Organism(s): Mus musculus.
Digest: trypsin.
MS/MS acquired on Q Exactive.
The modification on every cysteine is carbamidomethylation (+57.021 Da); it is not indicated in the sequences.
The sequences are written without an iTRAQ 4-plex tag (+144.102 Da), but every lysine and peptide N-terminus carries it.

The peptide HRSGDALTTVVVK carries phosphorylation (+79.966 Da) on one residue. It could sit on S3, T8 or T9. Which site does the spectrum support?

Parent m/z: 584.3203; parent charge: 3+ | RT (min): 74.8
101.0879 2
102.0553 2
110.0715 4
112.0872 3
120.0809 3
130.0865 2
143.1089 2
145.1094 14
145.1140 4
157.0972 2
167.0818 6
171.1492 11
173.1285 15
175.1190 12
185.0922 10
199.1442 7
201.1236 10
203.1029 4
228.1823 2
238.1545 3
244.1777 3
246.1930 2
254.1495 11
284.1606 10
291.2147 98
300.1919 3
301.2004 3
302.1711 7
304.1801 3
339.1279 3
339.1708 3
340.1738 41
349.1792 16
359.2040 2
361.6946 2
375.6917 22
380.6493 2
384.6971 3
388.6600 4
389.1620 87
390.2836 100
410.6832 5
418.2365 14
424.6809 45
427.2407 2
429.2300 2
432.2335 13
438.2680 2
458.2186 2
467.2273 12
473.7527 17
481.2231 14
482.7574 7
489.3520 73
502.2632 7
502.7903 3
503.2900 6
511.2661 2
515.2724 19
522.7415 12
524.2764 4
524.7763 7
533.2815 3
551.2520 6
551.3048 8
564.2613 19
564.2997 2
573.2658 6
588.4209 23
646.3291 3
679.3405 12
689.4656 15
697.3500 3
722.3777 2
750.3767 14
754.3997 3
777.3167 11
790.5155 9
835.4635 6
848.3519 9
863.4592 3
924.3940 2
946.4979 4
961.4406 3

Compatible with b5++ at 389.1620, b6++ at 424.6809 and b7++ at 481.2231: S3. Not compatible: T8. Fits S3, not T9: b5++ at 389.1620, b6++ at 424.6809 and y5 at 689.4656. Localized to S3: HRS(ph)GDALTTVVVK.

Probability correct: 99%
Fragment ions: imm(H) 110.0715 | imm(R-NH3) 112.0872 | whole tag 145.1094 | int. VV-CO 171.1492 | int. TV-CO 173.1285 | int. TT-H2O 185.0922 | int. VV 199.1442 | int. TV 201.1236 | int. TT 203.1029 | b3-H3PO4++ 254.1495 | int. TTV-H2O 284.1606 | y1 291.2147 | int. TVV 300.1919 | int. TTV 302.1711 | b5-H3PO4++ 340.1738 | b6-H3PO4++ 375.6917 | b5-NH3++ 380.6493 | b5++ 389.1620 | y2 390.2836 | b6++ 424.6809 | b7-H3PO4++ 432.2335 | b2 438.2680 | b7++ 481.2231 | b8-H3PO4++ 482.7574 | y3 489.3520 | b8-H2O++ 522.7415 | b9-H3PO4++ 533.2815 | b9-H2O++ 573.2658 | y4 588.4209 | b5-H3PO4 679.3405 | y5 689.4656 | b6-H3PO4 750.3767 | b5 777.3167 | y6 790.5155 | b6 848.3519 | b7-H3PO4 863.4592 | b7 961.4406